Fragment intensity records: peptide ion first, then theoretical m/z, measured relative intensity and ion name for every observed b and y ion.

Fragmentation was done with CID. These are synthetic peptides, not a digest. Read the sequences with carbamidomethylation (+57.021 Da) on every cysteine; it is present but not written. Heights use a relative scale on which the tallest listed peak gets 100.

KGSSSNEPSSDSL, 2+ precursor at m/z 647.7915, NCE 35
  219.134|9 y2
  273.156|1 b3
  334.161|1 y3
  421.193|3 y4
  447.220|2 b5
  508.225|3 y5
  538.728|10 b11++
  561.263|6 b6
  582.244|93 b12++
  605.278|96 y6
  690.305|100 b7
  734.320|5 y7
  787.358|2 b8
  848.363|1 y8
  874.390|14 b9
  935.395|3 y9
  961.422|9 b10
  1022.427|2 y10
  1076.449|18 b11
  1163.481|3 b12

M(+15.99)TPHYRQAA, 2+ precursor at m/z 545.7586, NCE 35
  249.090|13 b2
  289.151|1 y3
  373.191|7 y6++
  401.687|2 b6++
  421.717|100 y7++
  445.252|14 y4
  465.716|21 b7++
  472.241|4 y8++
  483.202|10 b4
  501.235|64 b8++
  608.315|20 y5
  646.265|6 b5
  745.374|8 y6
  802.366|3 b6
  842.427|61 y7
  943.474|1 y8

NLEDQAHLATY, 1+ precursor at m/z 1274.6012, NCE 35
  600.262|1 b5
  604.309|15 y5
  671.299|4 b6
  675.346|5 y6
  803.405|6 y7
  808.358|41 b7
  918.432|6 y8
  921.442|100 b8
  992.480|87 b9
  1047.474|3 y9
  1093.527|41 b10
  1160.558|3 y10

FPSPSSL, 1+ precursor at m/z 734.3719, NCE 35
  219.134|2 y2
  245.128|3 b2
  306.166|4 y3
  332.160|6 b3
  403.219|53 y4
  429.213|1 b4
  490.251|20 y5
  516.245|5 b5
  587.304|15 y6
  603.277|100 b6

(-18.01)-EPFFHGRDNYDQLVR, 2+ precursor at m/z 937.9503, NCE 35
  387.271|2 y3
  503.229|1 b4
  515.330|67 y4
  541.744|2 b9++
  618.310|2 y10++
  623.275|2 b10++
  630.357|4 y5
  640.288|13 b5
  680.789|11 b11++
  686.839|5 y11++
  697.309|3 b6
  744.818|39 b12++
  760.374|4 y12++
  793.420|5 y6
  801.360|15 b13++
  833.908|8 y13++
  850.894|5 b14++
  853.410|8 b7
  882.434|3 y14++
  907.463|57 y7
  968.437|35 b8
  1022.490|12 y8
  1082.480|4 b9
  1235.613|2 y10
  1245.544|3 b10
  1360.571|100 b11
  1488.629|3 b12
  1601.713|2 b13
  1700.782|11 b14

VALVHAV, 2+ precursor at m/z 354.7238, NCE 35
  171.113|50 b2
  269.671|13 y5++
  284.197|16 b3
  296.184|3 b6++
  305.190|2 y6++
  326.182|17 y3
  383.265|9 b4
  425.251|32 y4
  538.335|100 y5
  591.361|2 b6
  609.372|16 y6

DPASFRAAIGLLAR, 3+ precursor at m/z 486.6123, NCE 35
  175.119|2 y1
  213.087|11 b2
  236.666|2 y4++
  246.156|11 y2
  265.176|3 y5++
  284.124|20 b3
  321.719|14 y6++
  337.666|7 b6++
  357.237|2 y7++
  359.240|35 y3
  371.156|13 b4
  373.185|12 b7++
  392.756|1 y8++
  408.704|70 b8++
  465.246|76 b9++
  470.806|11 y9++
  472.324|27 y4
  493.756|14 b10++
  518.225|1 b5
  529.346|100 y5
  544.340|65 y10++
  550.298|14 b11++
  587.856|93 y11++
  606.840|15 b12++
  623.375|68 y12++
  642.430|30 y6
  671.901|3 y13++
  674.326|3 b6
  713.467|3 y7
  745.363|4 b7
  784.504|3 y8
  816.400|28 b8
  929.484|4 b9
  986.505|5 b10
  1099.589|2 b11

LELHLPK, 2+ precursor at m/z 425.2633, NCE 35
  147.113|4 y1
  243.134|38 b2
  244.166|28 y2
  247.142|1 b4++
  304.200|12 y5++
  352.211|6 b6++
  356.218|3 b3
  357.250|16 y3
  368.721|11 y6++
  493.277|14 b4
  494.309|19 y4
  606.361|31 b5
  607.393|100 y5
  703.414|6 b6
  736.435|17 y6

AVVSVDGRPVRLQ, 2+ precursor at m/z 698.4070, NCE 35
  270.181|1 b3
  357.213|2 b4
  413.256|100 y7++
  416.262|1 y3
  470.770|2 y8++
  515.330|1 y4
  520.304|1 y9++
  568.830|21 b11++
  571.309|3 b6
  612.383|26 y5
  613.354|11 y11++
  625.372|12 b12++
  662.888|3 y12++
  784.431|7 b8
  825.505|7 y7
  980.552|1 b10
  1039.601|2 y9

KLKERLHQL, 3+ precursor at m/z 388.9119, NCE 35
  132.102|5 y1
  242.186|23 b2
  260.160|11 y2
  328.216|1 b5++
  333.706|11 y5++
  370.281|4 b3
  384.758|1 b6++
  397.219|4 y3
  398.227|3 y6++
  453.288|57 b7++
  462.275|21 y7++
  499.324|3 b4
  510.303|20 y4
  517.317|100 b8++
  518.817|100 y8++